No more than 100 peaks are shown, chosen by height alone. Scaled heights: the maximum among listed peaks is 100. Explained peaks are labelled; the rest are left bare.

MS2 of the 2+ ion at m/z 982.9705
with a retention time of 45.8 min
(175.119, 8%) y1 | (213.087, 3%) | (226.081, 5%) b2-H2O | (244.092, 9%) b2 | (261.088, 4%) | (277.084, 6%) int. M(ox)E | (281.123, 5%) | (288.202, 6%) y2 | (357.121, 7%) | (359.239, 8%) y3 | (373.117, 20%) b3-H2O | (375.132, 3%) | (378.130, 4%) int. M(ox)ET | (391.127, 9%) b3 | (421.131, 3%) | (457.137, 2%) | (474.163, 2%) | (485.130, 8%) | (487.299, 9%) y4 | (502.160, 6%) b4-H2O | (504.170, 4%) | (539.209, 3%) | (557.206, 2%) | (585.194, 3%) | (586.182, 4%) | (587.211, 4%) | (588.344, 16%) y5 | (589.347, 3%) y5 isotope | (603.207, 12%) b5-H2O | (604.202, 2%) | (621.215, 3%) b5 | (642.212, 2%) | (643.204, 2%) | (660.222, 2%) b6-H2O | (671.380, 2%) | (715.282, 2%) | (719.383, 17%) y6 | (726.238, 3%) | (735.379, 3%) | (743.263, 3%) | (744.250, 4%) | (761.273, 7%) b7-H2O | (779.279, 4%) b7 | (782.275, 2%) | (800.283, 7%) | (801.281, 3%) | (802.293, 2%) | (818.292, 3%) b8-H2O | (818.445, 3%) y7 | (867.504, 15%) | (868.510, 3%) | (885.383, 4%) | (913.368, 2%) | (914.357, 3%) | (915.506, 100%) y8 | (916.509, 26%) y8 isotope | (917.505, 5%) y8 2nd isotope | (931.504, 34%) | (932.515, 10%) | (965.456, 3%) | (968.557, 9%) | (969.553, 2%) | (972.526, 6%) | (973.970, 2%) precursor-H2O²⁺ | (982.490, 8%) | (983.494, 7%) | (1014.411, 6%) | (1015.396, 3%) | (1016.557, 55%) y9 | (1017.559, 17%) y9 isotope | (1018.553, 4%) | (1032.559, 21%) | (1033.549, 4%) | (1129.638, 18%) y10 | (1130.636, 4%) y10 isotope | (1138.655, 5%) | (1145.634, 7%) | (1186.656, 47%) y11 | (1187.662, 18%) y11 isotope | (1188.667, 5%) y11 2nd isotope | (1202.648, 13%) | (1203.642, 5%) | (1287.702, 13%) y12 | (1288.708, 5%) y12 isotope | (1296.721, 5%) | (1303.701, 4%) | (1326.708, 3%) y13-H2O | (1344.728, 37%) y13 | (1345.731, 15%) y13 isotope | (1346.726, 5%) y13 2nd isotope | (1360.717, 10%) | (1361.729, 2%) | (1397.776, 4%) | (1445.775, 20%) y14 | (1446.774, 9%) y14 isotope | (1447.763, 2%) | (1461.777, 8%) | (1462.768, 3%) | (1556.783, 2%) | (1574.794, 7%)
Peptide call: ENM(ox)ETGTGLTPVMTQALR (confident)
PTMs: oxidation on M3
Monoisotopic mass: 1963.9343 Da
Matched intensity: 64%
Bonds covered: 16 of 17
Source protein: Proline-rich protein 11 (PRR11, Q96HE9)
Protein's organism: Homo sapiens

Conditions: Organism: Homo sapiens. Digestion enzyme: trypsin. The method of fragmentation was HCD.